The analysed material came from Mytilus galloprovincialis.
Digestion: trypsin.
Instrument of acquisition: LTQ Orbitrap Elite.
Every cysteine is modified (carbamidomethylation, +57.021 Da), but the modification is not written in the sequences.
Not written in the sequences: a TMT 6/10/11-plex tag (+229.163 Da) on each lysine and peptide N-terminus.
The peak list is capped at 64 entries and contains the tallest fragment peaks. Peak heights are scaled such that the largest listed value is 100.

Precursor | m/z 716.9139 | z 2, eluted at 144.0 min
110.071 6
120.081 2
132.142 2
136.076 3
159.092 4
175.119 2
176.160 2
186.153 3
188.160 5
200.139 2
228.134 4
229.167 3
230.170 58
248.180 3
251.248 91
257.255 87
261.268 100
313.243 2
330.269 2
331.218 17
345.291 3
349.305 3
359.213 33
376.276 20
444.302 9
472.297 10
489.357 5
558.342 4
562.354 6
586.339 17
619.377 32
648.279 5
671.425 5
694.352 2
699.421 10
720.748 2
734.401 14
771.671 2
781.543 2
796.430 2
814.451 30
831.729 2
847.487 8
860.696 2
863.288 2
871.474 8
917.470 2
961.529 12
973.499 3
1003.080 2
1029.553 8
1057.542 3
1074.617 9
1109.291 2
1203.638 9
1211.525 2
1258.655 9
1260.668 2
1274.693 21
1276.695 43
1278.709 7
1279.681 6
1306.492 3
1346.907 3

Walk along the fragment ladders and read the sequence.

The precursor ion (m/z 716.9139, charge 2+) has a neutral mass of 1431.813 Da.

y ions, from the C-terminus, starting at water plus a proton (19.018):
y1 376.276: +357.258 = K(+229.16)
y2 562.354: +186.078 = W
y3 619.377: +57.023 = G
y4 734.401: +115.024 = D
y5 847.487: +113.086 = L/I
y6 961.529: +114.042 = N
y7 1074.617: +113.088 = L/I
MH+ - last y ion: 358.20 = E with the terminal +229.16

For the b series, read from the N-terminus and start from a proton (1.007):
b1 359.213: +358.206 = E with the terminal +229.16
b2 472.297: +113.084 = L/I
b3 586.339: +114.042 = N
b4 699.421: +113.082 = L/I
b5 814.451: +115.030 = D
b6 871.474: +57.023 = G
b7 1057.542: +186.068 = W
End of the b ladder to MH+ - H2O: 357.27 = K(+229.16)

Peptide: EINLDGWK | calculated mass: 1431.813 Da. Telling L from I takes more than these masses.

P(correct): 0.99
Ions assigned: 159.092 imm. W, 230.170 whole tag, 331.218 a1, 359.213 b1, 376.276 y1, 444.302 a2, 472.297 b2, 558.342 a3, 562.354 y2, 586.339 b3, 619.377 y3, 671.425 a4, 699.421 b4, 734.401 y4, 814.451 b5, 847.487 y5, 871.474 b6, 961.529 y6, 1029.553 a7, 1057.542 b7, 1074.617 y7